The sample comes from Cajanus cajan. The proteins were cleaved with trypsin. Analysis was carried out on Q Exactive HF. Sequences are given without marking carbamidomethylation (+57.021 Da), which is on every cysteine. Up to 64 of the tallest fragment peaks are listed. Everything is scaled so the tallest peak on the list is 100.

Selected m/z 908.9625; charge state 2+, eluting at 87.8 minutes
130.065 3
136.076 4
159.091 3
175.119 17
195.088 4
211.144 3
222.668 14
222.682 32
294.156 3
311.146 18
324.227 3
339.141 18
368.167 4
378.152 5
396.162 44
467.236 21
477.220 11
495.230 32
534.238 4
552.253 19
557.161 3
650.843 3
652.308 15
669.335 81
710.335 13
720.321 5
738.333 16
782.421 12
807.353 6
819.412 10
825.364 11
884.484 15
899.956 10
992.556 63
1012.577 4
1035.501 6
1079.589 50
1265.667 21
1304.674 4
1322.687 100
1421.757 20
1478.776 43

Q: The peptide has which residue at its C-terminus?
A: It is arginine (R).

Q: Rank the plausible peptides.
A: SGGHGVGWSPIIPYSFR
How sure: 0.99

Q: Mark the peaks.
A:
136.076 imm. Y
159.091 imm. W
175.119 y1
195.088 int(GH)
211.144 int(PI)
294.156 int(HGV)
311.146 a4
324.227 int(PII)
339.141 b4
368.167 a5
378.152 b5-18
396.162 b5
467.236 a6
477.220 b6-18
495.230 b6
534.238 b7-18
552.253 b7
652.308 y5-17
669.335 y5
710.335 a8
720.321 b8-18
738.333 b8
782.421 y6
807.353 b9-18
825.364 b9
899.956 precursor-18^2+
992.556 y8
1035.501 b11
1079.589 y9
1265.667 y10
1304.674 y11-18
1322.687 y11
1421.757 y12
1478.776 y13

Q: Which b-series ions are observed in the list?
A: b4, b5, b6, b7, b8, b9 and b11.

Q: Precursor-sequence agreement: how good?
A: By calculation the m/z is 908.9601, which means an error of +2.6 ppm.

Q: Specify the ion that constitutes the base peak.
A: For m/z 1322.687, the assignment is y11: the last 11 residues (GWSPIIPYSFR), charge 1+.